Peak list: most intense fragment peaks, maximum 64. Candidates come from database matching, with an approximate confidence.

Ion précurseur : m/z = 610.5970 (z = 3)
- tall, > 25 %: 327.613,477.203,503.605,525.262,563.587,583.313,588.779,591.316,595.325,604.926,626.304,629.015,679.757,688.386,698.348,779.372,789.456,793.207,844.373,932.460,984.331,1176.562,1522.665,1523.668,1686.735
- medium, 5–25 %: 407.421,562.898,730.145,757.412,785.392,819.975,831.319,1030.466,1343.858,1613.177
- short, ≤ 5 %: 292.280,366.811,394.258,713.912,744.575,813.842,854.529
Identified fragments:
* 583.313 = y5
* 698.348 = y6 +D
* 785.392 = y7 +S
* 932.460 = y8 +F
* 1176.562 = y10 +PF
* 588.779 = y10++
* 1522.665 = y13 +ADC[Carbamidomethyl]
* 604.926 = precursor-NH3+++
* 1523.668 = y13 isotope
Peptide call: GSYADC[Carbamidomethyl]PFFSDDLHAK, very likely
Chemical formula: C81H112N20O27S | Precursor mass error: -1.9 ppm | From protein: Alpha-L-glutamate ligase-related protein ATP-grasp domain-containing protein (AM587_10017425, W2LLG0) | Measured neutral mass: 1828.769 Da

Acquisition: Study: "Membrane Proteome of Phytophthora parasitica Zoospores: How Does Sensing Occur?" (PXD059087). The origin of the sample is Phytophthora nicotianae. Sample conditions: material: zoospore cell body membrane fraction; time: zoospore stage; medium: V8 liquid medium, then 2% water agar for 7 days, zoospores released in water; extract: membrane-enriched (Mem-PER), SDS-PAGE gel band in-gel tryptic digest. The enzyme used for digestion was trypsin. MS used: timsTOF Pro.